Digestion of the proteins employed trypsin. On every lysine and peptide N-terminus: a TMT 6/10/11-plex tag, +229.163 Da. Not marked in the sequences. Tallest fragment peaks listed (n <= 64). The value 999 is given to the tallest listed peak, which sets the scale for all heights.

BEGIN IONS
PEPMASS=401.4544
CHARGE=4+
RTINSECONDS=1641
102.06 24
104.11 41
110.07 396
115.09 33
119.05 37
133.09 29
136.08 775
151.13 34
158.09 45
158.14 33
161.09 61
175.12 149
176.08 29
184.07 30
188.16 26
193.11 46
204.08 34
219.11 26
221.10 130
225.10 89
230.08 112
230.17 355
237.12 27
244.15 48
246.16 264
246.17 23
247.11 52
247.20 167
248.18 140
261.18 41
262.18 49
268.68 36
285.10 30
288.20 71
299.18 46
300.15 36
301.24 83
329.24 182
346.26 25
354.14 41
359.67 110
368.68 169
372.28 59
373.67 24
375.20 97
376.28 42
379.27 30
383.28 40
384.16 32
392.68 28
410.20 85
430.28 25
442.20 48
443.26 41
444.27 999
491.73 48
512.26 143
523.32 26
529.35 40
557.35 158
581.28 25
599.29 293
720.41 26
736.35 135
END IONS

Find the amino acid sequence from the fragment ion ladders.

Converting the precursor at m/z 401.4544 (4+) to neutral mass gives 1601.788 Da.

y ions in order from the C-terminus, measured from water plus a proton (19.018):
y1 175.12: +156.10 = R
y2 246.16: +71.04 = A
y3 375.20: +129.04 = E
y4 512.26: +137.06 = H
y5 599.29: +87.03 = S
y6 736.35: +137.06 = H
Interval from the last y ion to the full peptide (MH+): 866.45 = an open gap

b ions in order from the N-terminus, measured from a proton (1.007):
b1 329.24: +328.23 = V with the terminal +229.16
b2 444.27: +115.03 = D
b3 557.35: +113.08 = L/I
b4 720.41: +163.06 = Y

Given the precursor mass, the b ion at 720.41 and the y ion at 736.35 break bonds that are 147.04 apart: M(+15.99)

The matching sequence is VDIYM[Oxidation]HSHEAR, which has a calculated mass of 1601.782 Da. Note that the steps do not separate L from I.

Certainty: high, 99%
Identified fragments:
immonium E 102.06
immonium H 110.07
immonium Y 136.08
y1-NH3 158.09
y1 175.12
internal HS 225.10
whole tag 230.17
y2 246.16
internal M[Oxidation]H 285.10
y5++ 300.15
a1 301.24
b1 329.24
internal SHE 354.14
y6-H2O++ 359.67
y6++ 368.68
y3 375.20
y7-CH4SO++ 410.20
y7++ 442.20
b2 444.27
y4 512.26
a3 529.35
b3 557.35
y5-H2O 581.28
y5 599.29
b4 720.41
y6 736.35